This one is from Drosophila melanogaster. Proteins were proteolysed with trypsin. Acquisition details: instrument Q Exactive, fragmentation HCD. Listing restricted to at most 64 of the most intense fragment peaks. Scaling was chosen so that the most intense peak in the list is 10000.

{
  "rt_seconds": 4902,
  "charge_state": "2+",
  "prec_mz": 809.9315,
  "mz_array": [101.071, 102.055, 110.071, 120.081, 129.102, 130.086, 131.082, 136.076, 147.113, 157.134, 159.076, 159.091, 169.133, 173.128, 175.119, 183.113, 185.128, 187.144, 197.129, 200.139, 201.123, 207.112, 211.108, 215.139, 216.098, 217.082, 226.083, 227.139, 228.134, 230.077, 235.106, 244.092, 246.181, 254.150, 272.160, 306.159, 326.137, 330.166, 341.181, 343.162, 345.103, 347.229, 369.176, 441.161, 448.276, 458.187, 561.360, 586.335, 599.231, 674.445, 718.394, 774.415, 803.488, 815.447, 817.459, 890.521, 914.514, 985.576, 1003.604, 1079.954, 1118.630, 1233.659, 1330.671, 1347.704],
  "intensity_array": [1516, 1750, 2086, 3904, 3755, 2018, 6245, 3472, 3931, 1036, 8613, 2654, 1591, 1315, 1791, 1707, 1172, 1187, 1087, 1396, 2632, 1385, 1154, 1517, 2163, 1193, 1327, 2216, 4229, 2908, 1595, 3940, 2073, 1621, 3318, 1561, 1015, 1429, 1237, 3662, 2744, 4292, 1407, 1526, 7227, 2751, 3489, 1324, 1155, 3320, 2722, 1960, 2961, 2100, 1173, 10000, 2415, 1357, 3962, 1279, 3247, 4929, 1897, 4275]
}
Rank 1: SALNDDLSELLTTVK
How sure: 0.99
Modified residues: none
Intensity explained: 70%
Bonds covered: 13 of 14
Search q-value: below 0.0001
Source protein: Dikar, isoform F (dikar, M9PEI6)
Residues: 1306-1320
Protein's organism: Drosophila melanogaster
Neutral mass: 1617.848 Da
Order not shown by the fragments: S1-A2
Peaks accounted for: 102.06 (E immonium); 129.10 (y1-18); 130.09 (y1-17); 131.08 (a2); 147.11 (y1); 157.13 (internal AL-28); 159.08 (b2); 173.13 (internal LS-28); 183.11 (internal LS-18); 185.13 (internal AL); 187.14 (internal LT-28); 197.13 (internal LT-18); 200.14 (internal LN-28); 201.12 (internal LS); 215.14 (internal LT); 217.08 (internal SE); 228.13 (internal LN); 230.08 (internal ND); 246.18 (y2); 254.15 (b3-18); 272.16 (b3); 330.17 (internal LSE); 343.16 (internal LND); 345.10 (internal NDD); 347.23 (y3); 369.18 (b4-17); 448.28 (y4); 458.19 (internal LNDD); 561.36 (y5); 599.23 (b6-17); 674.45 (y6); 803.49 (y7); 890.52 (y8); 1003.60 (y9); 1118.63 (y10); 1233.66 (y11); 1330.67 (y12-17); 1347.70 (y12)